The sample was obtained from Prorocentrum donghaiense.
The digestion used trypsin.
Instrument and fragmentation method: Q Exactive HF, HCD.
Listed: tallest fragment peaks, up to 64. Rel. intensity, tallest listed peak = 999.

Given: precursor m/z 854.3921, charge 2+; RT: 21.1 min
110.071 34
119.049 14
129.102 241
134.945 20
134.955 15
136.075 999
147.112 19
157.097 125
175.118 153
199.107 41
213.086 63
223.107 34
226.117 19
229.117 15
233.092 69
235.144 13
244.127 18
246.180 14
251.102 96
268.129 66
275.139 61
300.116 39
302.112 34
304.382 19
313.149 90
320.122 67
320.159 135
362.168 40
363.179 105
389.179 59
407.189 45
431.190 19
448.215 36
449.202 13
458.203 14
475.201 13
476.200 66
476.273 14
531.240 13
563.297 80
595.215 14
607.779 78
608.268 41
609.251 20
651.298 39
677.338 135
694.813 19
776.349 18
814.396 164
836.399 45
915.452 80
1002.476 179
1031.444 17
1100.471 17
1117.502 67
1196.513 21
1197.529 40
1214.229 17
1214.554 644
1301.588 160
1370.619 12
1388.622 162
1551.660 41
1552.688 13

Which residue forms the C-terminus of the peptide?
R, that is, arginine.

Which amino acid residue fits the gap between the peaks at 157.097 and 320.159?
It works out to 163.062, which fits tyrosine (Y) (residue mass 163.063).

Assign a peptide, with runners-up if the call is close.
GVYSSPDSTHNSLGMR (confident, 99%)

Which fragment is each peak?
110.071  imm. H
129.102  a2
136.075  imm. Y
157.097  b2
175.118  y1
213.086  int PD
223.107  int YS-28
233.092  int YS-18
251.102  int YS
300.116  int SPD
320.159  b3
363.179  y3
389.179  b4-18
407.189  b4
563.297  y5
607.779  y11(2+)
651.298  y12(2+)
677.338  y6
694.813  y13(2+)
776.349  y14(2+)
814.396  y7
915.452  y8
1002.476  y9
1031.444  b10
1100.471  y10-17
1117.502  y10
1197.529  y11-17
1214.554  y11
1301.588  y12
1370.619  y13-18
1388.622  y13

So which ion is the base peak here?
Peak at m/z 136.075, assigned imm. Y: the immonium ion of tyrosine.

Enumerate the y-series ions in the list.
y1, y3, y5, y6, y7, y8, y9, y10, y11, y12, y13 and y14.

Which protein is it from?
Peptidase M16C associated domain-containing protein (PCOR1329_LOCUS52407, A0ABN9UWP6, Prorocentrum cordatum), residues 132 to 147.